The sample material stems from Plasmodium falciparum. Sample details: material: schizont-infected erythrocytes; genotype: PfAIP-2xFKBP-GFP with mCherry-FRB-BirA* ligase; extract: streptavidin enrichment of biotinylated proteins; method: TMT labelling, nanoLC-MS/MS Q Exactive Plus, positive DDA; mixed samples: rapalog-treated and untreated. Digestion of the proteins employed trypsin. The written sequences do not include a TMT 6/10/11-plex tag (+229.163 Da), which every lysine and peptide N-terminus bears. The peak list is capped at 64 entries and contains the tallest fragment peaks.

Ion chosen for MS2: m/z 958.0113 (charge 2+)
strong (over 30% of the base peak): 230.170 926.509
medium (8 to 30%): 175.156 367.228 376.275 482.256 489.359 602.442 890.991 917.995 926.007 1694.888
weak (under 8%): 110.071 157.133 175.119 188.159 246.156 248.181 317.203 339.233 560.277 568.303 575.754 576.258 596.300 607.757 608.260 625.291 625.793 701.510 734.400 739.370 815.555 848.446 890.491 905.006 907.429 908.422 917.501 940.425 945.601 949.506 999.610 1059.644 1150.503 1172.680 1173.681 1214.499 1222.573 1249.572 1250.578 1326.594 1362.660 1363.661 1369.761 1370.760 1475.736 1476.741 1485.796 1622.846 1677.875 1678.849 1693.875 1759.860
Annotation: 110.071 (imm. H), 230.170 (intact tag), 339.233 (a1), 367.228 (b1), 376.275 (y1), 482.256 (b2), 489.359 (y2), 568.303 (a3), 596.300 (b3), 602.442 (y3), 607.757 (b8++), 701.510 (y4), 815.555 (y5), 926.007 (precursor-CH4SO++), 1150.503 (b8-CH4SO), 1172.680 (y8), 1173.681 (y8 13C), 1214.499 (b8), 1249.572 (b9-CH4SO), 1362.660 (b10-CH4SO), 1369.761 (y10-CH4SO), 1370.760 (y10-CH4SO 13C), 1475.736 (b11-CH4SO)
Hits:
1) HDNM(+15.99)NNENVIIK, almost certain, 99%
Mods: oxidation on M4
Elemental formula: C75[13C]8H137N21[15N]2O26S
Error: +2.4 ppm
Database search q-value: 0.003
Measured neutral mass: 1914.008 Da
Order taken from the database: N5-E7